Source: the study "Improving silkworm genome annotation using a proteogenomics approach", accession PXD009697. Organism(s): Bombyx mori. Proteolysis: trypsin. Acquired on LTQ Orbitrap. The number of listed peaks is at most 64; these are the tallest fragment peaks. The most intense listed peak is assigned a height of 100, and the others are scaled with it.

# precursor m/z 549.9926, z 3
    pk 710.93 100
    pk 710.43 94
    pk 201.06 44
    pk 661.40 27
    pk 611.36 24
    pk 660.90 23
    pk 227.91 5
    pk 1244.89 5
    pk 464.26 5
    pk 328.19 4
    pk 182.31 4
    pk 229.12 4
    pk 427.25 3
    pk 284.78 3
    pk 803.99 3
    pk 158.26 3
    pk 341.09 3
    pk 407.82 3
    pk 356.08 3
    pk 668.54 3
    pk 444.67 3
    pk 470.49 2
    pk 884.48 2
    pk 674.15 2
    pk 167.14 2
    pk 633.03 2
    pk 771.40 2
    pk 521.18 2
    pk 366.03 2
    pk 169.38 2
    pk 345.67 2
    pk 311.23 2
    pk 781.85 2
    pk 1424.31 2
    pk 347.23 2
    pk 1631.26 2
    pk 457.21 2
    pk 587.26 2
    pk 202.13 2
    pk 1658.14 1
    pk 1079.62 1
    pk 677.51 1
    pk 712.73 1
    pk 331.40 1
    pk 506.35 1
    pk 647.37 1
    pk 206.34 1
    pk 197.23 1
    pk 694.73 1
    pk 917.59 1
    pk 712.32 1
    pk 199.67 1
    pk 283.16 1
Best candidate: DIVVPLVSHLIDSLK
Probability: 0.80
Observed mass: 1646.956 Da
Interpreted peaks: 710.93 = y(13) 2+ iso1, 710.43 = y(13) 2+, 661.40 = y(12) 2+ iso1, 611.36 = y(11) 2+, 660.90 = y(12) 2+, 328.19 = b(3), 229.12 = b(2), 427.25 = b(4), 347.23 = y(3)